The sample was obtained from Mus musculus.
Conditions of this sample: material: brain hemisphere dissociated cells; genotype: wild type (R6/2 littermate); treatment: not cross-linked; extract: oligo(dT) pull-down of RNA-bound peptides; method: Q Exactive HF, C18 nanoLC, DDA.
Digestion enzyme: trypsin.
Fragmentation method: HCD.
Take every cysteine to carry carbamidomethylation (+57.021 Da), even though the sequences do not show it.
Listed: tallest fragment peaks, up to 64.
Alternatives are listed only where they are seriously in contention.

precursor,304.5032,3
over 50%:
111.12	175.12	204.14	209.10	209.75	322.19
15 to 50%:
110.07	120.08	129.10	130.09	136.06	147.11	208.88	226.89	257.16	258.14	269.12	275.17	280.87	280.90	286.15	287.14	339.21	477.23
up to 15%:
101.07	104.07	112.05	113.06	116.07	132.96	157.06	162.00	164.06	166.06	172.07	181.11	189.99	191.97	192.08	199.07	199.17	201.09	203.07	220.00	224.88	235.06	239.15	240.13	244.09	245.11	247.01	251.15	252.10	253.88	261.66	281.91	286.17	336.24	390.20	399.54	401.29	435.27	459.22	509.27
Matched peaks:
147.11 y1
275.17 y2
390.20 y3
477.23 y4
209.10 b2
322.19 b3
435.27 b4
261.66 b5^2
129.10 y1-18
130.09 y1-17
257.16 y2-18
258.14 y2-17
459.22 y4-18
181.11 a2
101.07 imm(Q)
110.07 imm(H)
Interpretation: AHIISDQK
Conf.: high, 99%
Formula: C39H66N12O13
Mass error: +0.6 ppm
Explained intensity: 37%
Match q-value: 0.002
Protein: Cullin-4B (Cul4b, A2A432)
Protein's organism: Mus musculus
Observed mass: 910.488 Da